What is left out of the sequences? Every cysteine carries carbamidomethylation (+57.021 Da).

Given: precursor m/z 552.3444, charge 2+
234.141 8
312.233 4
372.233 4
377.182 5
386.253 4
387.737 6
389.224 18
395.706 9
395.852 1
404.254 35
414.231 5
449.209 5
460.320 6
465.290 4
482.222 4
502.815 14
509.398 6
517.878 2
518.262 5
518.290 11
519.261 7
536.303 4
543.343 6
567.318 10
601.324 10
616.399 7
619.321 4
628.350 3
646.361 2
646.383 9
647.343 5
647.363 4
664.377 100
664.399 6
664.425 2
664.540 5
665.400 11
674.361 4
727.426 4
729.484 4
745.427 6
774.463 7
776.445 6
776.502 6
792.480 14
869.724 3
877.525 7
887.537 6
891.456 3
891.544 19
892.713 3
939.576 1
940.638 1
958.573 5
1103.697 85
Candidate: VLVKPYKEK
Estimated confidence: very strong
Alternatives: none close
Chemical formula: C53H90N12O13 | Precursor mass error: -0.7 ppm | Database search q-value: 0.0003 | Order not fixed by the main ion series: K7-K9
Matched peaks: 312.23: b3, 387.74: y6-H2O^2, 389.22: internal KPY, 404.25: y3, 502.82: y8^2, 543.34: p-H2O^2, 567.32: y4, 646.36: y5-H2O, 647.34: y5-NH3, 664.38: y5, 774.46: y6-H2O, 792.48: y6, 891.54: y7, 939.58: b8-H2O, 1103.70: p

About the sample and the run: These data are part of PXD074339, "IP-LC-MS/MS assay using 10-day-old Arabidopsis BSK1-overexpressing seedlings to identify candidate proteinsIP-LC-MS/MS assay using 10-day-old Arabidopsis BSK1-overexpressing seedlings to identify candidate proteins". Sample source (organism): Arabidopsis thaliana. Sample details: material: seedlings; time: 10 days; extract: anti-GFP immunoprecipitation. Digestion: trypsin. Fragment spectra were generated by CID and measured on timsTOF Pro.